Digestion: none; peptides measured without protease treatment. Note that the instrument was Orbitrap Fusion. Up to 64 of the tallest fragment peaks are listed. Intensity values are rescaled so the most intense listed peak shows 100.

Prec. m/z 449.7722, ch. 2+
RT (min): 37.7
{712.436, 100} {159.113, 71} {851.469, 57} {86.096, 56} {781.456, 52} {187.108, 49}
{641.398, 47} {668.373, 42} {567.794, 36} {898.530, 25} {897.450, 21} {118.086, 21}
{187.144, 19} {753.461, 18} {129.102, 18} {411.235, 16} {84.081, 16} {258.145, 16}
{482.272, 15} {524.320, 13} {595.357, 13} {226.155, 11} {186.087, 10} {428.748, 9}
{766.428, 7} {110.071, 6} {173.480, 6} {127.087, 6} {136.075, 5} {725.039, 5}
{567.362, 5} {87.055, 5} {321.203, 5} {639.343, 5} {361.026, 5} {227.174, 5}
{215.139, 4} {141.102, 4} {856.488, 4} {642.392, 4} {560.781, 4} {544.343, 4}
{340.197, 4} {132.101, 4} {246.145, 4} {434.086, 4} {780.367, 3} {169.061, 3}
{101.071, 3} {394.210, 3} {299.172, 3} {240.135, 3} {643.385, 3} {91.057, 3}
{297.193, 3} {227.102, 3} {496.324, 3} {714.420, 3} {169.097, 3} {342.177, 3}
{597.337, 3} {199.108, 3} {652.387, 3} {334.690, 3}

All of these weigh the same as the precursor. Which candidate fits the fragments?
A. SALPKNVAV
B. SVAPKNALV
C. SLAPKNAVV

It is B, SVAPKNALV. Matched ions (b and y): 2 for A, 12 for B and 2 for C.

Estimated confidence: very high
Peak annotations: 84.081 -> K-NH3 immonium, 86.096 -> L/I immonium, 87.055 -> N immonium, 118.086 -> y1, 159.113 -> a2, 169.097 -> b2-H2O, 186.087 -> int NA, 187.108 -> b2, 226.155 -> int PK, 240.135 -> b3-H2O, 258.145 -> b3, 297.193 -> int APK, 299.172 -> b6++, 321.203 -> y6++, 334.690 -> b7++, 340.197 -> int PKN, 411.235 -> int APKN, 524.320 -> int PKNAL, 544.343 -> y5, 597.337 -> b6, 641.398 -> y6, 668.373 -> b7, 712.436 -> y7, 753.461 -> a8, 781.456 -> b8, 898.530 -> precursor